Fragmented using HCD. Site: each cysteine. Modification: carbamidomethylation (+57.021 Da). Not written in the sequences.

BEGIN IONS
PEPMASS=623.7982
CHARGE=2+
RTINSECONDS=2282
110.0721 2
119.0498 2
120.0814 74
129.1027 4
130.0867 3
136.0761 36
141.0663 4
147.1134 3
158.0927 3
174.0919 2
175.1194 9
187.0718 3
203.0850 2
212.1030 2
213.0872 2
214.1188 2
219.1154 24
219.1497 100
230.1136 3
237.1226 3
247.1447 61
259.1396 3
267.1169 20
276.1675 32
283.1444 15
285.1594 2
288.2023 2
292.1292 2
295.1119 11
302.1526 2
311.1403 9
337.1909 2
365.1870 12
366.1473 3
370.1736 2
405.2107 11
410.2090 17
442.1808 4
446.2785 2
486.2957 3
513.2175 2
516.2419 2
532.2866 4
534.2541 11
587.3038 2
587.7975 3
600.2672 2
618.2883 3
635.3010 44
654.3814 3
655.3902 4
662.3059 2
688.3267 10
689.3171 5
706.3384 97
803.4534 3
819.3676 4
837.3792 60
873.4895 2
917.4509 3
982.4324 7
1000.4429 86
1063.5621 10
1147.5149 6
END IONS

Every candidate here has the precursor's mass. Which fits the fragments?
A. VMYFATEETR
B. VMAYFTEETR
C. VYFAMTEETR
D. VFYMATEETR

Candidate D: VFYMATEETR. Matched ions (b and y): 7 for A, 7 for B, 8 for C and 11 for D.

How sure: very high
Assigned peaks:
219.1497	a2
706.3384	y6
1000.4429	y8
120.0814	imm. F
247.1447	b2
837.3792	y7
635.3010	y5
136.0761	imm. Y
276.1675	y2
267.1169	internal YM-CO
410.2090	b3
283.1444	internal FY-CO
534.2541	y4
405.2107	y3
295.1119	internal YM
688.3267	y6-H2O
311.1403	internal FY
175.1194	y1
982.4324	y8-H2O
1147.5149	y9
689.3171	y6-NH3
819.3676	y7-H2O
442.1808	internal FYM
366.1473	internal YMA
158.0927	y1-NH3
259.1396	y2-NH3
203.0850	internal MA
513.2175	internal FYMA
516.2419	y4-H2O